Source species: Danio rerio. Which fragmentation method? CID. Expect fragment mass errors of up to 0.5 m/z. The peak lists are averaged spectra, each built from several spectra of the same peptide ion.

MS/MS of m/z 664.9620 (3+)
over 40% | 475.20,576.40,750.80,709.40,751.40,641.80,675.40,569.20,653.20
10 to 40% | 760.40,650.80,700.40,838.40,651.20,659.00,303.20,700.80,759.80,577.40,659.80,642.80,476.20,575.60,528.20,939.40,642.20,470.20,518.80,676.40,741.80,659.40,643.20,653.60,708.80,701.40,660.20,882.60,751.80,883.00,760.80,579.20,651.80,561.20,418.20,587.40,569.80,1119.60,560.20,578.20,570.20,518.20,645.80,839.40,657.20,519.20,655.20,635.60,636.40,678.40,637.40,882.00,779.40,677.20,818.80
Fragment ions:
303.20  y2+ +QR
418.20  y3+ +D
475.20  y4+ +G
576.40  y5+ +T
675.40  y6+ +V
838.40  y7+ +Y
939.40  y8+ +T
882.00  y16++
528.20  b10++
709.40  b13++ +TYV
759.80  b14++ +T
518.80  b10-H2O++
569.20  b11-H2O++
650.80  b12-H2O++
700.40  b13-H2O++
750.80  b14-H2O++
779.40  b15-H2O++
659.00  precursor-H2O+++
476.20  y4+ iso1
577.40  y5+ iso1
676.40  y6+ iso1
839.40  y7+ iso1
Sequences that fit: {"ETPGHTDGC[Carbamidomethyl]VTYVTGDQR": 0.90}
Modified residues: carbamidomethylation on C9
Formula: C81H125N25O32S
Theoretical neutral mass: 1991.8643 Da
Order not fixed by the main ion series: E1-T2, P3-V10, Q17-R18